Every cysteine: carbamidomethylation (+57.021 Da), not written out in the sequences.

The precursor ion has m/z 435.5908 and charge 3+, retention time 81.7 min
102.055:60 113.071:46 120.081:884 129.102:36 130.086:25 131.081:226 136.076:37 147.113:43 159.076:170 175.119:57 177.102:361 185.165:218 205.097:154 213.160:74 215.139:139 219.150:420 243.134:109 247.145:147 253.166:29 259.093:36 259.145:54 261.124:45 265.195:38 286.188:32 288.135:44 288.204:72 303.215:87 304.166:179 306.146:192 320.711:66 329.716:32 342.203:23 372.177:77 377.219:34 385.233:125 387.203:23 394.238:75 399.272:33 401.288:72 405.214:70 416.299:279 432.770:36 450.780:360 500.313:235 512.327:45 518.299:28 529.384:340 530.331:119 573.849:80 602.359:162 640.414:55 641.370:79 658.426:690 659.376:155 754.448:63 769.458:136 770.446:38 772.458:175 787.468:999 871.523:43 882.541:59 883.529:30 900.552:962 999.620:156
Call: TGFVLEEILRK [high]
PTMs: none
Formula: C60H101N15O17
Measured neutral mass: 1303.751 Da
Marked peaks:
102.055 60 immonium E
113.071 46 n/a
120.081 884 immonium F
129.102 36 y1-18
130.086 25 y1-17
131.081 226 a2
136.076 37 n/a
147.113 43 y1
159.076 170 b2
175.119 57 n/a
177.102 361 int GF-28
185.165 218 int VL-28
205.097 154 int GF
213.160 74 int VL
215.139 139 int LE-28
219.150 420 int FV-28
243.134 109 int LE
247.145 147 int FV
253.166 29 n/a
259.093 36 int EE
259.145 54 n/a
261.124 45 n/a
265.195 38 y4(2+)
286.188 32 y2-17
288.135 44 b3-18
288.204 72 n/a
303.215 87 y2
304.166 179 int GFV
306.146 192 b3
320.711 66 y5-18(2+)
329.716 32 y5(2+)
342.203 23 int VLE
372.177 77 int LEE
377.219 34 a4
385.233 125 y6-18(2+)
387.203 23 b4-18
394.238 75 y6(2+)
399.272 33 y3-17
401.288 72 n/a
405.214 70 b4
416.299 279 y3
432.770 36 n/a
450.780 360 y7(2+)
500.313 235 y8(2+)
512.327 45 n/a
518.299 28 b5
529.384 340 y4
530.331 119 n/a
573.849 80 y9(2+)
602.359 162 y10(2+)
640.414 55 y5-18
641.370 79 n/a
658.426 690 y5
659.376 155 n/a
754.448 63 n/a
769.458 136 y6-18
770.446 38 y6-17
772.458 175 n/a
787.468 999 y6
871.523 43 n/a
882.541 59 y7-18
883.529 30 y7-17
900.552 962 y7
999.620 156 y8

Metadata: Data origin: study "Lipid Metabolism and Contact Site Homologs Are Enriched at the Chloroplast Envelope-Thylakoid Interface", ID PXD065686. The sample was prepared from Lathyrus oleraceus. Conditions of this sample: material: chloroplast membrane fraction; extract: sucrose gradient membrane fraction, in-gel tryptic digest. The peptides result from digestion with trypsin. The instrument used was Orbitrap Eclipse.